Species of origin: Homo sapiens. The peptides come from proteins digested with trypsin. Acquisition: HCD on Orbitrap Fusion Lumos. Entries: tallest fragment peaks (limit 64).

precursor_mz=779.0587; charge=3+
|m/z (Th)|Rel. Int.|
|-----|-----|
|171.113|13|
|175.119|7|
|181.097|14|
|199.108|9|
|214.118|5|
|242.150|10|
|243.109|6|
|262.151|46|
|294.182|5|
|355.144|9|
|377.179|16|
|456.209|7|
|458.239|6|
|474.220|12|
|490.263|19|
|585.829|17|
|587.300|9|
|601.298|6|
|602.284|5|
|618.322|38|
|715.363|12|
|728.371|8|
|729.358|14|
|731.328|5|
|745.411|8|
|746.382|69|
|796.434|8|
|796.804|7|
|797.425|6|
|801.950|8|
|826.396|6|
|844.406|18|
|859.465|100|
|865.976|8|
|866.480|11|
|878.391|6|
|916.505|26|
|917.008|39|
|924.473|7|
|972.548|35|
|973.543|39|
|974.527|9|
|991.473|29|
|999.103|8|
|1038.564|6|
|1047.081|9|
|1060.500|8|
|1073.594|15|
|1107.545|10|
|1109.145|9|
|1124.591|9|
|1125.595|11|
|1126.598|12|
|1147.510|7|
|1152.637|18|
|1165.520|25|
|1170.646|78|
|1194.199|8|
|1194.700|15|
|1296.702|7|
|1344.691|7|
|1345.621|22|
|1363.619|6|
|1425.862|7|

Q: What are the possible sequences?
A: IGSSELQEFC(+71.04)PTILQQLDSR 0.90

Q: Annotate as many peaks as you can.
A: y1 (175.119) | y2 (262.151) | y3 (377.179) | y4 (490.263) | y5 (618.322) | y6 (746.382) | y7 (859.465) | y8 (972.548) | y9 (1073.594) | y10 (1170.646) | y10++ (585.829) | y11 (1344.691) | b2 (171.113) | b5 (474.220) | b6 (587.300) | b7 (715.363) | b8 (844.406) | b9 (991.473) | b10 (1165.520) | b12 (1363.619) | y5-NH3 (601.298) | y6-H2O (728.371) | y6-NH3 (729.358) | y10-H2O (1152.637) | b5-H2O (456.209) | b8-H2O (826.396) | b10-H2O (1147.510) | b12-H2O (1345.621) | PT-H2O internal (181.097) | PT internal (199.108) | LQ internal (242.150) | y8 13C (973.543)

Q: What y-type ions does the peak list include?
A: y1, y2, y3, y4, y5, y6, y7, y8, y9, y10 and y11.

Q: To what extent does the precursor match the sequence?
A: The calculated m/z equals 779.0581; accordingly, the error equals +0.7 ppm.